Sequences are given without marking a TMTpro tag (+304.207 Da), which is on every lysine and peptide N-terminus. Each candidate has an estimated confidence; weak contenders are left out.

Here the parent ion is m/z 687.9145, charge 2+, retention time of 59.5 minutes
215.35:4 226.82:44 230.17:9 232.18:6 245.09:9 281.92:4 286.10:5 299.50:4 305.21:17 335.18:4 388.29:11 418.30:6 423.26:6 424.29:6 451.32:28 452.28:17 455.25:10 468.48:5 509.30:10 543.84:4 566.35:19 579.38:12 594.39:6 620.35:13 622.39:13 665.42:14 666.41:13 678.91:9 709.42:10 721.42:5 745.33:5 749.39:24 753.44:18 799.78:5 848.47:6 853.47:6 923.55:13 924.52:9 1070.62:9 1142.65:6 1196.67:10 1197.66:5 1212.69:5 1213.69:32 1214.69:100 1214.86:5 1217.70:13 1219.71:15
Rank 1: FGLSSGAK (confident, 99%)
Mods: only the fixed ones; Elemental formula: C50[13C]14H105N11[15N]4O17; Theoretical neutral mass: 1373.8164 Da; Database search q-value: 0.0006; Precursor neutral mass: 1373.814 Da; Order taken from the database: none
Annotation: [(451.32, "y1"), (579.38, "y3"), (666.41, "y4"), (753.44, "y5"), (923.55, "y7"), (452.28, "b1"), (509.30, "b2"), (622.39, "b3"), (709.42, "b4"), (853.47, "b6"), (924.52, "b7"), (424.29, "a1"), (594.39, "a3"), (678.91, "parent-18^2"), (305.21, "whole tag")]
Probably mixed in: LSDEVTDSPM[+15.9949]VDK (3+), giving y2 566.35, b3 620.35, y3 665.42, b4 749.39, b5 848.47

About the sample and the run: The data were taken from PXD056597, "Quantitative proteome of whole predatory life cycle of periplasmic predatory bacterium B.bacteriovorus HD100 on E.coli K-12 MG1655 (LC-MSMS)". The sample was sourced from Bdellovibrio bacteriovorus HD100. Recorded for this sample: strain: HD100 and K-12 MG1655; material: cell pellet; genotype: wild type; medium: Ca/HEPES buffer. The protease here was trypsin. Run on Orbitrap Fusion Lumos.